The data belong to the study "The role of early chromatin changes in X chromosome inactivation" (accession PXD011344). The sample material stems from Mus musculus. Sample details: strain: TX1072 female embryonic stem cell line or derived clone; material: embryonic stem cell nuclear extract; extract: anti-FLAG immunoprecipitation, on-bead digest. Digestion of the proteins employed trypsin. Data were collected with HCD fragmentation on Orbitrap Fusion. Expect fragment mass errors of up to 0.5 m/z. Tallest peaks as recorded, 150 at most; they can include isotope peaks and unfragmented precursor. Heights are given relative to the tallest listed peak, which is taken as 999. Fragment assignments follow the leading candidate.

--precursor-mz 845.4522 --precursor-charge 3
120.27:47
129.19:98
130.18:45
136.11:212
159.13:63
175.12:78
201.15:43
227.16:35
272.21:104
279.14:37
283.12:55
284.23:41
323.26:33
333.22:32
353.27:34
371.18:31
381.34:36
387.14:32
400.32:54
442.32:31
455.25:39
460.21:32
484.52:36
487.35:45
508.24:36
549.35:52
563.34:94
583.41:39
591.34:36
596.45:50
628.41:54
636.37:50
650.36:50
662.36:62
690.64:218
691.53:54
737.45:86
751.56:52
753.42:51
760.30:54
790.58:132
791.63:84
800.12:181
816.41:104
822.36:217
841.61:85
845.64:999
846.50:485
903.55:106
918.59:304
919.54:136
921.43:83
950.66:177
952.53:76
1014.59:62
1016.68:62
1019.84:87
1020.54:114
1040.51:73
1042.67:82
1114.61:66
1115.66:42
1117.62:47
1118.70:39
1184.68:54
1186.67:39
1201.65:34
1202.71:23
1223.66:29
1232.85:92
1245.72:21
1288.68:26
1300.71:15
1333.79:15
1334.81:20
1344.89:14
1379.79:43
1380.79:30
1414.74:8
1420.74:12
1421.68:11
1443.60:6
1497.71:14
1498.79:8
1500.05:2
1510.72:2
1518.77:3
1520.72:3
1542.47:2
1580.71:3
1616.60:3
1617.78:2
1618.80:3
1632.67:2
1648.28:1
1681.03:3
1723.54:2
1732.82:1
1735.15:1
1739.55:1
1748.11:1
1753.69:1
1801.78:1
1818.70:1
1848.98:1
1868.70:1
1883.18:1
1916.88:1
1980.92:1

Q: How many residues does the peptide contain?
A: Its length is 21 residues.

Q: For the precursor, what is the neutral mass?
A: Result 2533.335 Da; calc: (m/z − 1.00728) × 3.

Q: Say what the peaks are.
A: 129.19 = a1 | 136.11 = Imm-Y | 175.12 = y1 | 272.21 = y2 | 400.32 = y3 | 508.24 = b8++ | 549.35 = b4 | 563.34 = y4 | 662.36 = y5 | 790.58 = y6 | 791.63 = y6 isotope | 800.12 = y14-H2O++ | 816.41 = b14++ | 903.55 = y7 | 918.59 = b7 | 919.54 = b7 isotope | 1016.68 = y8 | 1114.61 = b9 | 1115.66 = b9 isotope | 1117.62 = y9 | 1118.70 = y9 isotope | 1184.68 = b10-NH3 | 1201.65 = b10 | 1202.71 = b10 isotope | 1288.68 = b11 | 1333.79 = y11 | 1420.74 = y12 | 1421.68 = y12 isotope | 1518.77 = b13

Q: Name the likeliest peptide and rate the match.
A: RTQYQQLPVSSETLLQVYQPR (confident)

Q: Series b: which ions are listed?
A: b4, b7, b8, b9, b10, b11, b13 and b14.

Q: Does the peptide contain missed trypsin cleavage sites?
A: 1 found, after R1.